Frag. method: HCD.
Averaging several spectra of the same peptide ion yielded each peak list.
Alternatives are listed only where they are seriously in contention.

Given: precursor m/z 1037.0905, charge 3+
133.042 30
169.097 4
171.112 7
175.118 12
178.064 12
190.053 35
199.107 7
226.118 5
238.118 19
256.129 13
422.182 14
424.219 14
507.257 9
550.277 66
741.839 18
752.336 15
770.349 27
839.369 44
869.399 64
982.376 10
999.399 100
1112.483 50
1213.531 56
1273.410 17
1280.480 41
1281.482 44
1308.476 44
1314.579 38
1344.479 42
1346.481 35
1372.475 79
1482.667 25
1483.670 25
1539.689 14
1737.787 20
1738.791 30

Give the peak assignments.
175.118 (y1 +R) | 422.182 (y3 +SC[+57.0215]) | 550.277 (y4 +K) | 752.336 (y6 +SD) | 839.369 (y7 +S) | 999.399 (y8 +C[+57.0215]) | 1112.483 (y9 +I) | 1213.531 (y10 +T) | 1314.579 (y11 +T) | 1482.667 (y13 +PA) | 741.839 (y13^2+) | 1539.689 (y14 +G) | 770.349 (y14^2+) | 1737.787 (y16 +PT) | 869.399 (y16^2+) | 190.053 (b1 +[+42.0106]-M[+15.9949]) | 1273.410 (b10) | 1372.475 (b11 +V) | 982.376 (y8-NH3) | 1308.476 (b11-CH4SO) | 1344.479 (a11) | 169.097 (internal PA) | 171.112 (internal PT-CO) | 199.107 (internal PT) | 226.118 (internal GPA) | 238.118 (internal PTG-H2O) | 256.129 (internal PTG) | 424.219 (internal PTGPA) | 133.042 (immonium C(cam)) | 1483.670 (y13 isotope) | 1738.791 (y16 isotope)

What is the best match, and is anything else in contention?
- [+42.0106]-M[+15.9949]DC[+57.0215]C[+57.0215]ASRSC[+57.0215]SVPTGPATTIC[+57.0215]SSDKSC[+57.0215]R [99%]

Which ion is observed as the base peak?
The ion y8 gives the peak at m/z 999.399; it corresponds to the last 8 residues (CSSDKSCR), charge 1+.

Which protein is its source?
Keratin-associated protein 3-2 (KRTAP3-2, Q9BYR7), residues 1 to 27.

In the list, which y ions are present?
y1, y3, y4, y6, y7, y8, y9, y10, y11, y13, y14 and y16.